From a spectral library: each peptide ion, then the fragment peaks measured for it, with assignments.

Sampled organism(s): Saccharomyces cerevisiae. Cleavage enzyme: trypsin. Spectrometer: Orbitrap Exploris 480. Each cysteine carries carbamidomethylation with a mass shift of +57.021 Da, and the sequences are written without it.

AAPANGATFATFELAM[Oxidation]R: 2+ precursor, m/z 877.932
105.070 14
107.049 16
107.085 17
109.065 17
115.088 13 a2
119.086 17
123.081 22
125.060 19
129.070 15
131.086 29
133.064 19
133.102 17
141.090 12
141.103 31
147.081 13
149.097 20
151.076 22
157.102 13
159.080 14
169.099 44
172.071 12
173.134 13
177.091 15
185.132 15
201.127 19
219.138 21
229.120 12
240.135 29 b3
245.155 16
263.165 17
283.141 62 int. PAN
329.197 13
340.164 30 int. PANG
366.176 12
383.206 15
393.191 15 y3
394.173 17
411.198 33 int. PANGA
465.213 18 b6-NH3
494.237 19
506.276 14 y4
635.316 15 y5
718.385 16 y6-CH4SO
766.382 17
774.895 23 y15-CH4SO++
782.385 20 y6
797.888 24 y15-H2O++
806.894 40 y15++
819.438 48 y7-CH4SO
883.443 53 y7
890.469 68 y8-CH4SO
954.469 63 y8
1037.542 70 y9-CH4SO
1101.539 73 y9
1138.585 100 y10-CH4SO
1202.596 82 y10
1209.635 27 y11-CH4SO
1266.644 61 y12-CH4SO
1273.641 28 y11
1330.668 49 y12
1380.695 62 y13-CH4SO
1444.685 51 y13
1451.750 20
1515.743 14 y14
Reliability: very high

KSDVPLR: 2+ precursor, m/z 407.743
101.107 4 a1
129.102 54
133.061 62
147.113 9
170.060 7
175.119 15 y1
183.148 5
269.124 7
286.152 11
311.946 6
368.229 11 y3-NH3
385.257 23 y3
399.230 14 precursor-NH3++
403.345 5
438.301 4
482.269 7
484.322 56 y4
539.295 8
555.318 6
560.716 4
565.308 21
571.317 8
583.320 28
587.314 5
599.351 27 y5
654.394 35
682.389 17
686.383 100 y6
Reliability: very high

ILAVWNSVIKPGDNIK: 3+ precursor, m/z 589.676
102.055 15
102.102 11
105.071 12
120.081 40
125.388 12
129.102 45 y1-H2O
133.086 17
136.076 29
143.118 28 int. AV-CO
147.113 21 y1
153.945 11
157.134 13
159.092 48 W immonium
171.113 12 int. AV
199.181 100 a2
201.124 19
222.333 12
227.176 50 b2
229.119 17
298.214 13 b3
406.576 12
469.224 13
478.315 27
592.836 31 y11++
643.339 94 y6
685.878 63 y12++
686.369 13
735.418 19 y13++
753.392 14
770.934 31 y14++
771.432 40 y7
884.522 46 y8
955.610 23
983.599 16 y9
1070.628 38 y10
1184.655 21 y11
1195.663 15
Reliability: very high

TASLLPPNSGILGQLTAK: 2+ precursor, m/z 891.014
101.060 5
105.070 16
107.050 7
107.086 9
109.065 9
117.070 11
119.086 7
121.065 6
121.101 10
123.081 9
125.060 10
127.076 5
129.070 6
131.086 20
133.065 8
133.101 10
135.080 5
141.091 10
143.070 6
143.085 7
145.101 5
147.081 6
147.115 8 y1
149.096 13
151.076 9
153.091 7
157.101 7
159.080 5
159.115 9
167.107 7
169.086 5
171.116 5
173.094 8 b2
175.113 8
177.090 11
187.109 9
193.122 10
201.126 9 y2-NH3
219.138 10
221.117 5
242.115 10 b3-H2O
245.155 8
260.124 12 b3
291.160 5
315.198 7
327.202 6
345.211 8 a4
355.197 21 b4-H2O
373.206 11 b4
458.296 6
468.281 7 b5-H2O
599.841 6 y12++
617.364 6 y6
648.368 84 y13++
730.448 5 y7
835.464 9
864.460 7 b9-NH3
977.544 5
987.598 5 y10
1101.635 6 y11
1198.677 10 y12
1277.702 5 y13-H2O
1295.731 100 y13
1408.812 5 y14
Reliability: very high